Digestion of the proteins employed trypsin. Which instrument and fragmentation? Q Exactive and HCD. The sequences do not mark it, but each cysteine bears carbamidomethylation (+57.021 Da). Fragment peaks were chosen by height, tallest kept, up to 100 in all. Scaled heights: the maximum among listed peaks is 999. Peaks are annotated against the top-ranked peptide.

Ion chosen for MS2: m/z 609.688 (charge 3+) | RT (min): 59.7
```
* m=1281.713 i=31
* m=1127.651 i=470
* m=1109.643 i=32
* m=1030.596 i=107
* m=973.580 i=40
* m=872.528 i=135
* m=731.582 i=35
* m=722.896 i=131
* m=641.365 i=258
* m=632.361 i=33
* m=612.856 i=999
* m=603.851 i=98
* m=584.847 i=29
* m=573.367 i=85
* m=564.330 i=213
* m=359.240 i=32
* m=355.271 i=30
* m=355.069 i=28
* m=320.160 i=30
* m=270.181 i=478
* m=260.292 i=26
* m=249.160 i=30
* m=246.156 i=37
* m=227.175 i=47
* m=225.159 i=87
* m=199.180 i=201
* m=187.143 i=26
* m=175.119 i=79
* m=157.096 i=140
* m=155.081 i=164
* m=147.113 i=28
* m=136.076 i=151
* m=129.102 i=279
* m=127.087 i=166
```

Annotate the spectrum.
127.087 = internal GP-28; 129.102 = a2; 136.076 = immonium Y; 155.081 = internal GP; 157.096 = b2; 175.119 = y1; 199.180 = internal LL-28; 227.175 = internal LL; 246.156 = y2; 270.181 = b3; 359.240 = y3; 564.330 = y10^2+; 573.367 = y5; 603.851 = y11-18^2+; 612.856 = y11^2+; 632.361 = y12-18^2+; 641.365 = y12^2+; 722.896 = y13^2+; 872.528 = y7; 973.580 = y8; 1030.596 = y9; 1109.643 = y10-18; 1127.651 = y10; 1281.713 = y12

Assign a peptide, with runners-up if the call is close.
GVLLYGPPGTGK[+114.0429]TLLAR - 0.99

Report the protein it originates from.
26S proteasome regulatory subunit 8 (Psmc5, P62196), residues 185 to 201.

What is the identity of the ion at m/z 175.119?
The peak at m/z 175.119 comes from y1, that is, the last residue (R), charge 1+.

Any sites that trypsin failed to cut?
None.